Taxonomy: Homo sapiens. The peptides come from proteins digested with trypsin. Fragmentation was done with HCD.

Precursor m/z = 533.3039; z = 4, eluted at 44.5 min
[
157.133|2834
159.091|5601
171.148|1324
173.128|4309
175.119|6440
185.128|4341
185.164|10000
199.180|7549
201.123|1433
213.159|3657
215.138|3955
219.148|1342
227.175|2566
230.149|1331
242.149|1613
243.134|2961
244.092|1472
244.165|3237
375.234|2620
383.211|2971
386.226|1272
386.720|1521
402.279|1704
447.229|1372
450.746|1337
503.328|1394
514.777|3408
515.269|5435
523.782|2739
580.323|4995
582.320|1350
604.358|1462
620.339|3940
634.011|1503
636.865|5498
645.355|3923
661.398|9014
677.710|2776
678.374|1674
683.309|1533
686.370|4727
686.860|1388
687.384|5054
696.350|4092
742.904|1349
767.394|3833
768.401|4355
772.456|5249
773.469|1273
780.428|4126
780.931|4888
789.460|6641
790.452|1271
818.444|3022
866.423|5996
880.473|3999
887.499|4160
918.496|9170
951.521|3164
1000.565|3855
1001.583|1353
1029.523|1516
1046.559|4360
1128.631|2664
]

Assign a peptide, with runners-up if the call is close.
VLETKWTLLQEQGTKTVR (confident, 99%)

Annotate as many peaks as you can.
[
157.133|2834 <unassigned>
159.091|5601 <Imm-W>
171.148|1324 <unassigned>
173.128|4309 <internal-TV-CO>
175.119|6440 <y1>
185.128|4341 <unassigned>
185.164|10000 <a2>
199.180|7549 <internal-LL-CO>
201.123|1433 <internal-TV>
213.159|3657 <b2>
215.138|3955 <internal-TL>
219.148|1342 <unassigned>
227.175|2566 <internal-LL>
230.149|1331 <internal-TK>
242.149|1613 <internal-LQ>
243.134|2961 <internal-LE>
244.092|1472 <unassigned>
244.165|3237 <unassigned>
375.234|2620 <y3>
383.211|2971 <unassigned>
386.226|1272 <y7-H2O^2>
386.720|1521 <y7-NH3^2>
402.279|1704 <unassigned>
447.229|1372 <unassigned>
450.746|1337 <y8-H2O^2>
503.328|1394 <y4>
514.777|3408 <y9-H2O^2>
515.269|5435 <y9-NH3^2>
523.782|2739 <y9^2>
580.323|4995 <y10^2>
582.320|1350 <unassigned>
604.358|1462 <unassigned>
620.339|3940 <unassigned>
634.011|1503 <unassigned>
636.865|5498 <y11^2>
645.355|3923 <unassigned>
661.398|9014 <y6>
677.710|2776 <y17^3>
678.374|1674 <unassigned>
683.309|1533 <unassigned>
686.370|4727 <unassigned>
686.860|1388 <unassigned>
687.384|5054 <y12^2>
696.350|4092 <unassigned>
742.904|1349 <unassigned>
767.394|3833 <unassigned>
768.401|4355 <unassigned>
772.456|5249 <unassigned>
773.469|1273 <unassigned>
780.428|4126 <y13^2>
780.931|4888 <y13^2+i>
789.460|6641 <y7>
790.452|1271 <unassigned>
818.444|3022 <unassigned>
866.423|5996 <unassigned>
880.473|3999 <unassigned>
887.499|4160 <unassigned>
918.496|9170 <y8>
951.521|3164 <unassigned>
1000.565|3855 <unassigned>
1001.583|1353 <unassigned>
1029.523|1516 <y9-NH3>
1046.559|4360 <y9>
1128.631|2664 <unassigned>
]

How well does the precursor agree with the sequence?
Against the calculated m/z of 533.3034, the error is +1.0 ppm.

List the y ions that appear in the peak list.
y1, y3, y4, y6, y7, y8, y9, y10, y11, y12, y13 and y17.

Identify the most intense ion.
The signal at m/z 185.164 corresponds to a2, namely the first 2 residues (VL), charge 1+, minus CO.